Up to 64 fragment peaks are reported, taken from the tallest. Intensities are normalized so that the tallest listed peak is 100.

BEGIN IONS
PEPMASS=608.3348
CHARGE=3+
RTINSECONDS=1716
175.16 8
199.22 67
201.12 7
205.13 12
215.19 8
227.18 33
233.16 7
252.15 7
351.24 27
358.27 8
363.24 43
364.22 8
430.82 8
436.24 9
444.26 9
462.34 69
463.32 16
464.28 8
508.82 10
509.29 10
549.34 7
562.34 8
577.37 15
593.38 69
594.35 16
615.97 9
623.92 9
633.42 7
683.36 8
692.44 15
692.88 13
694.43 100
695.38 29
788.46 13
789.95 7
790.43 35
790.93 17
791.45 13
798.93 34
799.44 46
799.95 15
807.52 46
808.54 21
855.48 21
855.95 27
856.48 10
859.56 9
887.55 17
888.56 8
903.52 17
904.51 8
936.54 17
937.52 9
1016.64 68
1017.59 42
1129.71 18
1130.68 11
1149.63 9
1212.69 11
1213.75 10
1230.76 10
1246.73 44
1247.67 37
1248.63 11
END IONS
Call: LLVNHPNVEITMVTSR
Confidence: firm
Modifications: none
Formula: C79H135N23O24S
Calculated monoisotopic mass: 1821.9771 Da
Matched intensity: 73%
Backbone bonds with an ion: 13 of 15
Protein: Putative [LysW]-L-2-aminoadipate/[LysW]-L-glutamate phosphate reductase (lysY, A9A1K6)
Taxon: Nitrosopumilus maritimus
Measured neutral mass: 1821.983 Da
Ions assigned:
ion	m/z
y1	175.16
a2	199.22
b2	227.18
y3	363.24
y3 iso1	364.22
b8^2 or y4-H2O	444.26
y4	462.34
y4 iso1	463.32
b9^2	508.82
a5	549.34
b5	577.37
y5	593.38
y5 iso1	594.35
b11^2	615.97
y11^2	623.92
y12-H2O^2	683.36
y12^2	692.44
y6	694.43
y6 iso1	695.38
b7	788.46
y14-H2O^2	789.95
y14^2	798.93
y7	807.52
y7 iso1	808.54
y15^2	855.95
b8	887.55
b8 iso1	888.56
y8	936.54
y8 iso1	937.52
b9	1016.64
b9 iso1	1017.59
b10	1129.71
b10 iso1	1130.68
y10	1149.63
b11	1230.76
y11	1246.73
y11 iso1	1247.67

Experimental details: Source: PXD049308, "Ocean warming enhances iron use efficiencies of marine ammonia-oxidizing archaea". Sample species: Nitrosopumilus maritimus SCM1. Protease: trypsin. The experiment used Orbitrap Fusion as its mass spectrometer. MS2 resolution: low (0.5 m/z tolerance).